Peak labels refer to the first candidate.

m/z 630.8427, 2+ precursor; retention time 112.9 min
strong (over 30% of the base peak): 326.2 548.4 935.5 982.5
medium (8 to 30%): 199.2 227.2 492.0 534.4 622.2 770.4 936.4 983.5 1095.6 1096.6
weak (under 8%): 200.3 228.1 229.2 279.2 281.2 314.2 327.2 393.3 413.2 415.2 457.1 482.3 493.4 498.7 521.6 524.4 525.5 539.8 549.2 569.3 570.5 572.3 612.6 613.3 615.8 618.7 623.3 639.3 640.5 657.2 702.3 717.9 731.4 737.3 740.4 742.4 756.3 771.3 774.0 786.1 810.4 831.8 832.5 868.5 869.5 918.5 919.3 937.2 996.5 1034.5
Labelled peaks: {"y2+ +IF": 279.2, "y6+": 737.3, "y8+ +PT": 935.5, "y9+ +V": 1034.5, "b2+ +II": 227.2, "b3+ +V": 326.2, "b5+ +PT": 524.4, "b7+ +DT": 740.4, "b8+ +Q": 868.5, "b9+ +N": 982.5, "b10+ +I": 1095.6, "y8-NH3+": 918.5, "a2+": 199.2, "y8-NH3+ isotope": 919.3, "y8+ isotope": 936.4, "b9+ isotope": 983.5, "b10+ isotope": 1096.6}
ID: IIVPTDTQNIF [0.90]
Elemental formula: C58H93N13O18 | Monoisotopic mass: 1259.6762 Da | Mass error: -4.2 ppm | Bond coverage: 7 of 10 | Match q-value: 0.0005 | Protein match: Alpha-1-antichymotrypsin (SERPINA3, P01011) | Observed mass: 1259.671 Da | Peptide ends: one end was not made by the enzyme

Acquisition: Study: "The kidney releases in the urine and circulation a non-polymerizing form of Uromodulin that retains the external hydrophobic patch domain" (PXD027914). Material from Homo sapiens was analysed. Protein digestion was performed with chymotrypsin. The fragmentation method was CID. Fragments were measured at unit resolution, so match them within 0.5 m/z.